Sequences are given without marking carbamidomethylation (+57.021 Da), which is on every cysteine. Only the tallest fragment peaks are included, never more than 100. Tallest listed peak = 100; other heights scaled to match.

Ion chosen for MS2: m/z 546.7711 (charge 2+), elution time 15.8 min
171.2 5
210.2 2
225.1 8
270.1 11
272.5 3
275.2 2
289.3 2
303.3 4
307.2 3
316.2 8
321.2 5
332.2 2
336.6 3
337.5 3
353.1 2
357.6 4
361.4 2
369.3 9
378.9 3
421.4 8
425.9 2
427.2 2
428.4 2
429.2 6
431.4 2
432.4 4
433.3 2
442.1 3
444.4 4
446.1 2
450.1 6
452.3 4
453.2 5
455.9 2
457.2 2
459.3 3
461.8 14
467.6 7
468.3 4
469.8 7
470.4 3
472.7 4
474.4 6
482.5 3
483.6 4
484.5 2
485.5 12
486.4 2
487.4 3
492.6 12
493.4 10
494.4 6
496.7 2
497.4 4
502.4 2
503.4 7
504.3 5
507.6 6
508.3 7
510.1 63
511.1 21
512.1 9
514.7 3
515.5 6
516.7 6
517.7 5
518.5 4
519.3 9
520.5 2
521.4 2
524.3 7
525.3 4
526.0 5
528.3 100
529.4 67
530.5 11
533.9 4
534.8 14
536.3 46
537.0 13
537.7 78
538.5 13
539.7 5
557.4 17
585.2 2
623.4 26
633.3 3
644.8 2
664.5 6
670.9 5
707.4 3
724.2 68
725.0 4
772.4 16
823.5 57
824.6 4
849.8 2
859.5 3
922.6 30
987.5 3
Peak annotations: 307.2 y2+ +CK, 421.4 y3+ +N, 508.3 y4+ +S, 623.4 y5+ +D, 724.2 y6+ +T, 823.5 y7+ +V, 922.6 y8+ +V, 461.8 y8++, 171.2 b2+ +VA, 270.1 b3+ +V, 369.3 b4+ +V, 470.4 b5+ +T, 289.3 y2-H2O+, 452.3 b5-H2O+, 557.4 a6+, 537.7 p-H2O++, 824.6 y7+ isotope
Peptide: VAVVTDSNCK
Estimated confidence: 0.99
Runners-up: none in contention
Formula: C44H77N13O17S
Calculated monoisotopic mass: 1091.5281 Da
Explained intensity: 34%
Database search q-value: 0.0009
Order not shown by the fragments: V1-A2, C9-K10

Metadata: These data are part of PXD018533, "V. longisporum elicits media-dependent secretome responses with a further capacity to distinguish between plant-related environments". Organism of origin: Verticillium longisporum. Experimental condition: strain: Vl43; material: culture supernatant (exoproteome); medium: simulated xylem medium; time: 4 days in test medium after 4 days pre-culture. The peptides come from proteins digested with trypsin. Mass spectrometer LTQ Orbitrap Velos, fragmentation CID. The fragment scans are low resolution (about ±0.5 m/z).